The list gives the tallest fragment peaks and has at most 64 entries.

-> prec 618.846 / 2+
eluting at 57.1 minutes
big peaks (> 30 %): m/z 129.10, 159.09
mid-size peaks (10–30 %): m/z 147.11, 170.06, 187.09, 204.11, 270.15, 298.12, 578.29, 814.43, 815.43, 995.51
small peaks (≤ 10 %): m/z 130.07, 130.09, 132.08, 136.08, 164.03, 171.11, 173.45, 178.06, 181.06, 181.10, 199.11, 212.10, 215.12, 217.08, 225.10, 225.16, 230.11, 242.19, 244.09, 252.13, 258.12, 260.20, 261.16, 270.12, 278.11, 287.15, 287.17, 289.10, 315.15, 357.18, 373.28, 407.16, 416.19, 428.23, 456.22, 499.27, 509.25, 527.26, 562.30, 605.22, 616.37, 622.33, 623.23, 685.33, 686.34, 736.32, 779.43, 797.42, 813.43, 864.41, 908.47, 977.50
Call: LKSEYNELLK (firm)
Molecular formula: C56H93N13O18
Intensity explained: 32%
Protein match: TolC family protein (HMPREF0397_1344, D5RDQ9)
Protein positions: 363-372
Species: Fusobacterium nucleatum
Residues the ladder does not order: N6-E7
Peak labels: 129.10 [y1-H2O], 995.51 [y8], 147.11 [y1], 260.20 [y2], 130.09 [y1-NH3], 779.43 [y6], 242.19 [b2], 373.28 [y3], 136.08 [immonium Y], 562.30 [y9++], 864.41 [b7], 977.50 [b8], 616.37 [y5], 908.47 [y7], 225.16 [b2-NH3]

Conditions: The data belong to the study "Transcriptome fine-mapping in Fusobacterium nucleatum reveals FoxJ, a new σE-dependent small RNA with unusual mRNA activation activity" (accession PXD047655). The sample was taken from Fusobacterium nucleatum subsp. nucleatum ATCC 23726. The study maps transcript 5' and 3' ends in Fusobacterium nucleatum and characterises FoxJ, a sigma E-dependent small RNA. Proteomics compared cells overexpressing FoxJ from a plasmid with empty-plasmid controls, by analysis of an excised SDS gel band and by label-free total proteome analysis. Conditions of this sample: strain: ATCC 23726; material: cells; genome: NZ_CP028109.1. The protease here was trypsin. Mass spectrometer Orbitrap Fusion, fragmentation HCD.